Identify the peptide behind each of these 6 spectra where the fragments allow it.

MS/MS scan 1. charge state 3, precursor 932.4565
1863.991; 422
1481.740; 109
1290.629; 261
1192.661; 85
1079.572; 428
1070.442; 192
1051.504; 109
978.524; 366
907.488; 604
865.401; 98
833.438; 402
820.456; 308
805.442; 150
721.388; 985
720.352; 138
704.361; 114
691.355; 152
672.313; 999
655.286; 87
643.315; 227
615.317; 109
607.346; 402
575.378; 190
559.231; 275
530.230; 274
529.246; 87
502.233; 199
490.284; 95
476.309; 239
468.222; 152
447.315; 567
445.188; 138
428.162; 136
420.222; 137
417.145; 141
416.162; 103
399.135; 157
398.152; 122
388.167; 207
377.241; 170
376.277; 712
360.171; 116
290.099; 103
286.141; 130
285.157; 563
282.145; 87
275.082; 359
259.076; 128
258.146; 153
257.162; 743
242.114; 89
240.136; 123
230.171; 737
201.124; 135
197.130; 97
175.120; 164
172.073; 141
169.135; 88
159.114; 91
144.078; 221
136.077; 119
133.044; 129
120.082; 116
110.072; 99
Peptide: [TMT6plex]-FDNGGLPPSPVFGMVSVTQTDGSTR (confidence 0.75)
Annotation:
- 230.171: whole tag
- 833.438: b6
- 377.241: b1
- 175.120: y1
- 805.442: a6
- 720.352: b5
- 420.222: y4
- 120.082: imm F
- 1051.504: y10
- 865.401: y8

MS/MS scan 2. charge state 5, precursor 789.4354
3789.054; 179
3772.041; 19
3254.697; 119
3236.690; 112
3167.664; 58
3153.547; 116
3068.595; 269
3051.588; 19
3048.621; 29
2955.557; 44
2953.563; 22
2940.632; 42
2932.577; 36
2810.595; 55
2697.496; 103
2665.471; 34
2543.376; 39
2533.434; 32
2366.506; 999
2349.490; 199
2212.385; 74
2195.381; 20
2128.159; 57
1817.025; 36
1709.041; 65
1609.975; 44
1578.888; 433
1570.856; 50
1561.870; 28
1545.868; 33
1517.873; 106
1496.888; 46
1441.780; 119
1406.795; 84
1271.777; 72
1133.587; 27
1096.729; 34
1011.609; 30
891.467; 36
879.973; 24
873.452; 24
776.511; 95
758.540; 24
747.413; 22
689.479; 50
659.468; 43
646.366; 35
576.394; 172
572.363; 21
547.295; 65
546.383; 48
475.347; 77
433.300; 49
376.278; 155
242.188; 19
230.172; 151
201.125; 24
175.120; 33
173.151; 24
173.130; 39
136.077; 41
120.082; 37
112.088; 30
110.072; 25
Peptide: unidentified

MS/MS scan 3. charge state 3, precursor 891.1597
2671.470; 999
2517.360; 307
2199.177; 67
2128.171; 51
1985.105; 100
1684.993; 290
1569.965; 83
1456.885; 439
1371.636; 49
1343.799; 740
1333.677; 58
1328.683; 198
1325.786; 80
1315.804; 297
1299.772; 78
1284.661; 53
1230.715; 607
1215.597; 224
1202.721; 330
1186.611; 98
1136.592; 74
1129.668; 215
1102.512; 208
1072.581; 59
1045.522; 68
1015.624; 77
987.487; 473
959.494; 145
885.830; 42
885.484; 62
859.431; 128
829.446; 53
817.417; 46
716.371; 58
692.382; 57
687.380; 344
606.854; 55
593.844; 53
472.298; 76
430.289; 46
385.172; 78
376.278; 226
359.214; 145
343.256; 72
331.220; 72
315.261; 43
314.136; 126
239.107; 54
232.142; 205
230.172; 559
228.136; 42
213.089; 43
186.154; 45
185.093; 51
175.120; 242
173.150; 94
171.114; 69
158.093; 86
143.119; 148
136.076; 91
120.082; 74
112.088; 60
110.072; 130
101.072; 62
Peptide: [TMT6plex]-EIGK[TMT6plex]ENTIIIDGAGDAAAIEGR (confidence 0.99)
Elemental formula: C109[13C]8H197N29[15N]2O39; Theoretical neutral mass: 2670.4594 Da; Protein: Chaperonin GroEL (groEL, Q0KDR7); Taxon: Cupriavidus necator; Order not fixed by the main ion series: G3-E5, G12-A13, G14-D15, A16-E20
Annotation:
- 2671.470: precursor
- 1343.799: b8
- 1230.715: b7
- 230.172: whole tag
- 987.487: y11
- 1456.885: b9
- 687.380: y7
- 1202.721: a7
- 1315.804: a8
- 1684.993: b11
- 175.120: y1
- 1215.597: y13
- 1129.668: b6
- 1102.512: y12
- 232.142: y2
- 1328.683: y14
- 143.119: internal-IG-CO
- 359.214: b1
- 859.431: y9
- 1985.105: b15
- 158.093: y1-NH3
- 1569.965: b10
- 1325.786: b8-H2O
- 1015.624: b5
- 472.298: b2
- 331.220: a1
- 171.114: internal-IG
- 885.484: precursor-NH3+++
- 112.088: imm R-NH3
- 606.854: b7-H2O++

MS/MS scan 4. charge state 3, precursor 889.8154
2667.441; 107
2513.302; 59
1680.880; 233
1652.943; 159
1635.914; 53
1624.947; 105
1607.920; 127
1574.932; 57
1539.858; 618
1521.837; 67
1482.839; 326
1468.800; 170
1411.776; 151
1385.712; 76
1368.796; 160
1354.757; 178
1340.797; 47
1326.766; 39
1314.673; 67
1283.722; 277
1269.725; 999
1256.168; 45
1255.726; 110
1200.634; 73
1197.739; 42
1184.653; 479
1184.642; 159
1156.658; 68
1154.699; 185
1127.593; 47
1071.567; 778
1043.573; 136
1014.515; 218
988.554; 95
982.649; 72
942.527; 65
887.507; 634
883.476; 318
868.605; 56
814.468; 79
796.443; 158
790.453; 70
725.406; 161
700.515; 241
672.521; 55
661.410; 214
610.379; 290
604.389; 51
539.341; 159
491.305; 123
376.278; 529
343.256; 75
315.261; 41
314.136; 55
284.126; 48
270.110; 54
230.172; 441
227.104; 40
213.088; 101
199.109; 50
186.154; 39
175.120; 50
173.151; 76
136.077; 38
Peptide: [TMT6plex]-LK[TMT6plex]PANGDDVNGLMSADAYK[TMT6plex] via the M+1 peak (confidence 0.90)
Elemental formula: C108[13C]12H195N26[15N]3O36S; Theoretical neutral mass: 2665.4354 Da; Protein: Glycine cleavage system H protein (gcvH, Q0K5P4); Taxon: Cupriavidus necator; Order not fixed by the main ion series: P3-A4, G6-D7
Annotation:
- 1269.725: b8
- 1539.858: b11
- 376.278: y1
- 230.172: whole tag
- 1482.839: b10
- 883.476: y6
- 610.379: y3
- 700.515: b2
- 1014.515: y7
- 1154.699: b7
- 725.406: y4
- 1368.796: b9
- 1652.943: b12
- 539.341: y2
- 796.443: y5
- 1624.947: a12
- 343.256: b1
- 982.649: b5
- 1521.837: b11-H2O
- 868.605: b4
- 672.521: a2
- 1635.914: b12-NH3
- 1340.797: a9
- 1127.593: y8
- 315.261: a1
- 136.077: imm Y

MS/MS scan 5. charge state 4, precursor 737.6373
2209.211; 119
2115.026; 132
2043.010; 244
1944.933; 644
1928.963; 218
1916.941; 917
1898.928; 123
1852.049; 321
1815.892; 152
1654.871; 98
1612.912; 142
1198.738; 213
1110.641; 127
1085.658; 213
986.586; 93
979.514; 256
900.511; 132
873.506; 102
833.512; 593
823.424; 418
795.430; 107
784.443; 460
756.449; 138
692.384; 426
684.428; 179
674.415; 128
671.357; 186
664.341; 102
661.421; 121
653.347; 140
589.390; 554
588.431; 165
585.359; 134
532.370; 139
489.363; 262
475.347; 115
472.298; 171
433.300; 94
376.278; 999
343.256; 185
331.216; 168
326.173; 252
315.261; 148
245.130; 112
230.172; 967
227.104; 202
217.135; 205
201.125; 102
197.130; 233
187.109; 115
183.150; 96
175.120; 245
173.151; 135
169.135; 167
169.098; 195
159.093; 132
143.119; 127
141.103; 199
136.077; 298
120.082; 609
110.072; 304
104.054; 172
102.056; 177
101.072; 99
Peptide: [TMT6plex]-LEYGMVGVNTGLISNEVAPFGGVK[TMT6plex] with a calcium ion in place of two protons (+37.947 Da) (unlocalised) (confidence 0.90)
Protein: NADP-dependent succinate-semialdehyde dehydrogenase I (gabD3, Q0K100); Taxon: Cupriavidus necator
Annotation:
- 376.278: y1
- 230.172: whole tag
- 1916.941: a16
- 1944.933: b16
- 120.082: imm F
- 833.512: y6
- 589.390: y4
- 692.384: b4
- 823.424: b5
- 136.077: imm Y
- 979.514: b7
- 343.256: b1
- 102.056: imm E
- 104.054: imm M
- 472.298: b2
- 315.261: a1
- 532.370: y3
- 2115.026: b18
- 475.347: y2
- 795.430: a5
- 1654.871: y14
- 986.586: y8-NH3

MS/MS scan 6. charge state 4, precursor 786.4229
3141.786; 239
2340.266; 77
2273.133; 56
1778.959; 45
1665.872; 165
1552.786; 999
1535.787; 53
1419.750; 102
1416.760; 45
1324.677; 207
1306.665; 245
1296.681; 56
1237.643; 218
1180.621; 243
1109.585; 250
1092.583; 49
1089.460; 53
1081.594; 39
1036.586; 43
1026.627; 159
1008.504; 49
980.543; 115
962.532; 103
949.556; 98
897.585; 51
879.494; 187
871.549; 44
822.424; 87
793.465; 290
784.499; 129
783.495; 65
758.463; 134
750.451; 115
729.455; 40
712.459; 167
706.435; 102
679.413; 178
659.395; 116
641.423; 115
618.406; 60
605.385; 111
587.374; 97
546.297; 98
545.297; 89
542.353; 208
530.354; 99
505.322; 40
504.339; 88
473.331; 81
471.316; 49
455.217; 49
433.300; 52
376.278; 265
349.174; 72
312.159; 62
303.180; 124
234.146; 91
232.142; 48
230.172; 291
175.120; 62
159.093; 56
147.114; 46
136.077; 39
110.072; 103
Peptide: [TMT6plex]-AAVAHAETEAGSIDILVNN[Deamidated]SGVSTTQK[TMT6plex] (confidence 0.40); or [TMT6plex]-AAVAHAETEAGSIDILVN[Deamidated]NSGVSTTQK[TMT6plex] (confidence 0.30); or [TMT6plex]-AAVAHAETEAGSIDILVNNSGVSTTQK[TMT6plex] via the M+1 peak (confidence 0.20)
Protein: SDR family oxidoreductase (H16_A1325, Q0KC06); Taxon: Cupriavidus necator
Annotation for the first candidate:
- 1552.786: b14
- 230.172: whole tag
- 793.465: y5
- 376.278: y1
- 1109.585: b9
- 1306.665: b12-H2O
- 1180.621: b10
- 1237.643: b11
- 542.353: b4
- 1324.677: b12
- 879.494: b7
- 679.413: b5
- 1665.872: b15
- 750.451: b6
- 980.543: b8
- 605.385: y3
- 962.532: b8-H2O
- 110.072: imm H
- 706.435: y4
- 1419.750: b13-H2O
- 949.556: y7
- 587.374: y3-H2O
- 504.339: y2
- 1296.681: a12
- 471.316: b3
- 1778.959: b16
- 1036.586: y8
- 1081.594: a9

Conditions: The sample is from Cupriavidus necator H16. Cleaved with trypsin. MS instrument: Q Exactive. The peak lists were processed by MaxQuant, which moves fragments of known charge to their 1+ m/z.